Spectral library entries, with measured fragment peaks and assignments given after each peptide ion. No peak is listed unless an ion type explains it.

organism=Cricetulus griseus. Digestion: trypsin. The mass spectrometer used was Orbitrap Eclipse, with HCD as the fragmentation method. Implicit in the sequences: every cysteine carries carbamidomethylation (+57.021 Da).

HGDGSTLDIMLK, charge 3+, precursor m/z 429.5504
147.112	26	y1
260.197	21	y2
391.237	22	y3
417.245	100	y7(2+)
436.160	22	b5-18
504.320	13	y4
537.205	36	b6-18
555.217	25	b6
619.347	63	y5
Assignment confidence: 0.99

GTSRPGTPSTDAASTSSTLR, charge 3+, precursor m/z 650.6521
159.076	14	b2
175.119	14	y1
185.092	8	int. PS
187.071	7	int. DA
189.087	6	int. TS
217.082	10	int. TD
256.129	6	int. PGT
377.697	6	b8(2+)
401.166	25	int. PSTD
402.208	13	b4
472.205	8	int. PSTDA
476.283	19	y4
520.244	9	b11-18(2+)
529.248	14	b11(2+)
555.763	9	b12-18(2+)
563.313	41	y5
564.768	18	b12(2+)
591.282	6	b13-18(2+)
591.781	8	b13-18(2+) iso1
600.288	8	b13(2+)
629.332	8	a7
639.318	16	b7-18
657.328	54	b7
664.361	45	y6
733.384	6	y7-18
751.392	100	y7
804.411	8	y8-18
822.431	61	y8
841.413	11	b9
893.460	22	y9
942.457	7	b10
1008.490	16	y10
1057.493	18	b11
1058.495	19	b11 iso1
1128.528	7	b12
1129.536	9	b12 iso1
1199.565	6	b13
Assignment confidence: 0.99